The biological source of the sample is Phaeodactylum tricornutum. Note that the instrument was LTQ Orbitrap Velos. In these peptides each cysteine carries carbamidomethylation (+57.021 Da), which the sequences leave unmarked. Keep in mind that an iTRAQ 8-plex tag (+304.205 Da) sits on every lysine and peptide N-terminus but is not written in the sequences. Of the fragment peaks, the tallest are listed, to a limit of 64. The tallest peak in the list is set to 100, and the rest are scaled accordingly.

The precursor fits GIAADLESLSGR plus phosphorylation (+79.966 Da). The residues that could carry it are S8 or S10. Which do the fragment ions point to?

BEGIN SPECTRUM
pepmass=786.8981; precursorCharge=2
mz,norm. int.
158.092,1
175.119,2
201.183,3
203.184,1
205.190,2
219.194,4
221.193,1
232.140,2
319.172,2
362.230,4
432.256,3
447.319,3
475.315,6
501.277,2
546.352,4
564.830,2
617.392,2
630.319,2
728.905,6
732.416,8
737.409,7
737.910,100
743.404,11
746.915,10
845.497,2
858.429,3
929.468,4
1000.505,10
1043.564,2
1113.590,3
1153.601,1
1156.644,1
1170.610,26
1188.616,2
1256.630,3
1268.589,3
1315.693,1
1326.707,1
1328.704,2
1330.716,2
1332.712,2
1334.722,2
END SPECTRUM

The peptide is GIAADLES[+79.9663]LSGR, with the modification on S8. Evidence: y3 at 319.172 and y4 at 432.256. Fits S8. Does not fit S10.

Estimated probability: 99%
Assigned peaks:
y1 +R: 175.119
y2 +G: 232.140
y3 +S: 319.172
y4 +L: 432.256
b1 +G: 362.230
b2 +I: 475.315
b3 +A: 546.352
b4 +A: 617.392
b5 +D: 732.416
b6 +L: 845.497
y1-NH3: 158.092
y5-H3PO4: 501.277
y6-H3PO4: 630.319
y7-H3PO4: 743.404
y8-H3PO4: 858.429
y9-H3PO4: 929.468
y10-H3PO4: 1000.505
y11-H3PO4: 1113.590
b8-H3PO4: 1043.564
b9-H3PO4: 1156.644
a2: 447.319
precursor-H3PO4(2+): 737.910